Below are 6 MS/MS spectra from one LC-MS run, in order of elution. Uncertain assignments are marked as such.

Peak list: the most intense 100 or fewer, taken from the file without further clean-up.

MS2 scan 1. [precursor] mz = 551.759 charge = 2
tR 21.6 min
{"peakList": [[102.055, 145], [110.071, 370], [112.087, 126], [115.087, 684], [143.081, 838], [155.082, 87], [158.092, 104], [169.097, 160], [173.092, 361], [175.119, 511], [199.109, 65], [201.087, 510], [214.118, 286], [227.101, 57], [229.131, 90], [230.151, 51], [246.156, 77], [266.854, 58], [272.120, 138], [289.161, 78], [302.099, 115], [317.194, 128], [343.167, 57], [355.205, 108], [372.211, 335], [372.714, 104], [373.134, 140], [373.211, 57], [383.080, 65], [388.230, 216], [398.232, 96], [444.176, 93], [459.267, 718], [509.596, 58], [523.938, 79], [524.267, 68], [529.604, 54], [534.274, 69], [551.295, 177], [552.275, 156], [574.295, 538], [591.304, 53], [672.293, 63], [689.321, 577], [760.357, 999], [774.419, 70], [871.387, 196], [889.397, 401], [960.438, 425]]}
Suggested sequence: AAAEADDAAAAR, almost certain, 99%
Modified residues: none | Chemical formula: C43H71N15O19 | Matched intensity: 75% | Specificity: one end was not made by the enzyme
Peak annotations:
102.055,imm E
112.087,imm R-NH3
115.087,a2
143.081,b2
158.092,y1-NH3
173.092,AE-CO internal
175.119,y1
201.087,AE internal
214.118,b3
229.131,y2-NH3
246.156,y2
302.099,ADD internal
317.194,y3
373.134,ADDA internal
388.230,y4
459.267,y5
574.295,y6
672.293,y7-NH3
689.321,y7
760.357,y8
871.387,y9-H2O
889.397,y9
960.438,y10

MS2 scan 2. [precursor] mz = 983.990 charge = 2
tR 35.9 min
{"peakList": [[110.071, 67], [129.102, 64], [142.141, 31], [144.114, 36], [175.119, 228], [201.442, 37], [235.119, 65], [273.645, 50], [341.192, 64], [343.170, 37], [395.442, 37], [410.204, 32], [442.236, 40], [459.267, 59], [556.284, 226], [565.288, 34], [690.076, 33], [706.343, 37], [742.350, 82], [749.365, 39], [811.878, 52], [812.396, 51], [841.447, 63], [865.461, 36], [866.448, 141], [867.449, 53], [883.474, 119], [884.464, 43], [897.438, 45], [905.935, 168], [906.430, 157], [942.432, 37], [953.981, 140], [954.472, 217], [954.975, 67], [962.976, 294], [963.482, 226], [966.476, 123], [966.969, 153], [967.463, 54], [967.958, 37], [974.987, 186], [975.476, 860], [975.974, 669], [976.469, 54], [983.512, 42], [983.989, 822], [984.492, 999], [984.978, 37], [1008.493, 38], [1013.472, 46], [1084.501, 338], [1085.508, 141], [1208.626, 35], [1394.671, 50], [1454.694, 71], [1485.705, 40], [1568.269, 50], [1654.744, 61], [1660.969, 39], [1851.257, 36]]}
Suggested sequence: RRAEAAIDAAAEADD(-18.01)AAAAR, highly likely, 90%
Modified residues: dehydration on D15 | Chemical formula: C79H131N29O30 | Matched intensity: 70%
Peak annotations:
175.119,y1
442.236,y5-NH3
459.267,y5
556.284,y6
706.343,b14++
742.350,y8
865.461,b8-H2O
866.448,b8-NH3
867.449,b8-NH3 isotope
883.474,b8
897.438,y19-NH3++
905.935,y19++
906.430,y19++ isotope
942.432,y10
974.987,precursor-H2O++
975.476,precursor-NH3++
975.974,precursor-NH3++ isotope
976.469,precursor-NH3++ 2nd isotope
983.989,precursor++
984.492,precursor++ isotope
1013.472,y11
1084.501,y12
1085.508,y12 isotope
1394.671,b14-NH3
1454.694,y16
1654.744,y18

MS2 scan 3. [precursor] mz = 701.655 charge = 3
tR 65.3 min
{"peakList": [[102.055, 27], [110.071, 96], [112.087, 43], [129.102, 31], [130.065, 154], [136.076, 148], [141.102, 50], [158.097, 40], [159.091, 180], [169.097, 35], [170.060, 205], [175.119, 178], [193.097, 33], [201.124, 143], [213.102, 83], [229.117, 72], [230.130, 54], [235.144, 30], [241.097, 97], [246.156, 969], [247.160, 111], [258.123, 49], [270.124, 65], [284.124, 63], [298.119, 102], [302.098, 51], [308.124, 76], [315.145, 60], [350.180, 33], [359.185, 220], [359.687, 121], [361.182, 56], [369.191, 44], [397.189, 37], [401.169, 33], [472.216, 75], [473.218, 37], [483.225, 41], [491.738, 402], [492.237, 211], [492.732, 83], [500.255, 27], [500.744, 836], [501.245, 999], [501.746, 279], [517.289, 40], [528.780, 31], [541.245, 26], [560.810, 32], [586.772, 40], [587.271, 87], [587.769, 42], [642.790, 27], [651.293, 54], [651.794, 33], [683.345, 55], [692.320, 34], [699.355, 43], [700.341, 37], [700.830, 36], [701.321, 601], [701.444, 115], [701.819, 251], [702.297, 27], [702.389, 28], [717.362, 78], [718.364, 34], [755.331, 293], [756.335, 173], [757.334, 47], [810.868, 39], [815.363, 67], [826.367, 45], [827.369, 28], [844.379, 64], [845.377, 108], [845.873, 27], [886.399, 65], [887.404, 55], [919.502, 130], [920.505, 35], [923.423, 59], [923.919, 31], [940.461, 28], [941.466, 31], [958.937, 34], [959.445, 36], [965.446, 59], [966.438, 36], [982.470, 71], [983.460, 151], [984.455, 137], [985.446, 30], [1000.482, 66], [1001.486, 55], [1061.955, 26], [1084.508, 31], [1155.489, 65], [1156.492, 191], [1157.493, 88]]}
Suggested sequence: not identified

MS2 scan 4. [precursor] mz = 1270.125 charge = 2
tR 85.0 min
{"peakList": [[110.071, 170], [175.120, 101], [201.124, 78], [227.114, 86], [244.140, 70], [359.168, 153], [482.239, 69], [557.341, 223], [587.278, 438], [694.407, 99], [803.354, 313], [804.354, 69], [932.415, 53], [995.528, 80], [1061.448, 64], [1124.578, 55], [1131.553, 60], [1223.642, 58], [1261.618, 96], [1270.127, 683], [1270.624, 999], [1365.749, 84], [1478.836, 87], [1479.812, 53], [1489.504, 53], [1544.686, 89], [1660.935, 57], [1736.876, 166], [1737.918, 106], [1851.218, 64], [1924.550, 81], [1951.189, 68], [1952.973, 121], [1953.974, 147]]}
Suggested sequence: SRDIDTDEELAAVEW(+15.99)VHPTAIR, more likely than not, 75%
Peak annotations:
110.071,imm H
175.120,y1
227.114,b2-NH3
244.140,b2
359.168,b3
557.341,y5
587.278,b5
694.407,y6
803.354,b7
804.354,b7 isotope
932.415,b8
995.528,y8
1061.448,b9
1124.578,y9
1223.642,y10
1261.618,precursor-NH3++
1270.127,precursor++
1270.624,precursor++ isotope
1365.749,y12
1478.836,y13
1544.686,b14
1736.876,y15
1952.973,y17
1953.974,y17 isotope

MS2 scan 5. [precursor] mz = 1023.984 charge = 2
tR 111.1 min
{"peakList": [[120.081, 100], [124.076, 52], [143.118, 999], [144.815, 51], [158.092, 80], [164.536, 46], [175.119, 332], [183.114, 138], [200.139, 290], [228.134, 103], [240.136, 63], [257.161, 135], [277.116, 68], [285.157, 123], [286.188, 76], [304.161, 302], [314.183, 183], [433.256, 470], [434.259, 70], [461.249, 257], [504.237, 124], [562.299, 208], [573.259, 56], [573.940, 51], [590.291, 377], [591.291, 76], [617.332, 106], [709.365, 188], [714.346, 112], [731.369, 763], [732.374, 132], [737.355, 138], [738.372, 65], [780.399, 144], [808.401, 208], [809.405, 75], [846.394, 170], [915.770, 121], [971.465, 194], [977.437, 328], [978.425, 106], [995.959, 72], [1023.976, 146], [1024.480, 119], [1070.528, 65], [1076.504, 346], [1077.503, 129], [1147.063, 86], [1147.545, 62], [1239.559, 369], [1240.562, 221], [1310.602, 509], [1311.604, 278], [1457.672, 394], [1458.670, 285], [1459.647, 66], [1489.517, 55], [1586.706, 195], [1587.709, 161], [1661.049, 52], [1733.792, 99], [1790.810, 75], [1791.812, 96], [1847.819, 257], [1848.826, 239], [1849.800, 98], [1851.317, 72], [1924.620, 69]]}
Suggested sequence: GK(+14.02)GGFEFAYVMDNLAEER, highly likely, 90%
Modified residues: methylation on K2 | Chemical formula: C91H135N23O29S | Matched intensity: 82%
Peak annotations:
120.081,imm F
158.092,y1-NH3
175.119,y1
183.114,b2-NH3
200.139,b2
228.134,NL internal
240.136,b3-NH3
257.161,b3
277.116,FE internal
286.188,a4
304.161,y2
314.183,b4
433.256,a5
434.259,a5 isotope
461.249,b5
504.237,y4
562.299,a6
573.259,b6-NH3
590.291,b6
591.291,b6 isotope
617.332,y5
709.365,a7
714.346,y6-NH3
731.369,y6
732.374,y6 isotope
737.355,b7
780.399,a8
808.401,b8
809.405,b8 isotope
846.394,y7
971.465,b9
977.437,y8
1023.976,precursor++
1024.480,precursor++ isotope
1070.528,b10
1076.504,y9
1077.503,y9 isotope
1239.559,y10
1240.562,y10 isotope
1310.602,y11
1311.604,y11 isotope
1457.672,y12
1458.670,y12 isotope
1586.706,y13
1587.709,y13 isotope
1733.792,y14
1790.810,y15
1791.812,y15 isotope
1847.819,y16
1848.826,y16 isotope

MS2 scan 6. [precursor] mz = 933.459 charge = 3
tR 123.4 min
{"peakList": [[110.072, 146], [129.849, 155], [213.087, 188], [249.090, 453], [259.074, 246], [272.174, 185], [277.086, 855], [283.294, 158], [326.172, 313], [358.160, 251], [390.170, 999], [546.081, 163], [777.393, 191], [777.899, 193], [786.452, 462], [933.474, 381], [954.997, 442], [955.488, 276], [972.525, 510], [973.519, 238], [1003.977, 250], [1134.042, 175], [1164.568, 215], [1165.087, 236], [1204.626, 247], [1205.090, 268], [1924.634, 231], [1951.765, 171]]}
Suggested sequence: M(+15.99)ELAAIEDLIESHIEDADATVSRPR via the M+1 peak, highly likely, 90%
Modified residues: oxidation on M1 | Chemical formula: C117H193N33O44S | Matched intensity: 69%
Peak annotations:
110.072,imm H
213.087,b2-CH4SO
249.090,a2
259.074,b2-H2O
272.174,y2
277.086,b2
326.172,b3-CH4SO
358.160,IED internal
390.170,b3
777.393,y14++
777.899,y14++ isotope
786.452,y7
954.997,y17++
972.525,y9
1003.977,y18-NH3++
1204.626,y22++

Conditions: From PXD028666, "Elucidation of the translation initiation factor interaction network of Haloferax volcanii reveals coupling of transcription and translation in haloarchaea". The sample was prepared from Haloferax volcanii. Cleaved with trypsin. Mass spectrometer: LTQ Orbitrap Velos. Fragmentation method: HCD.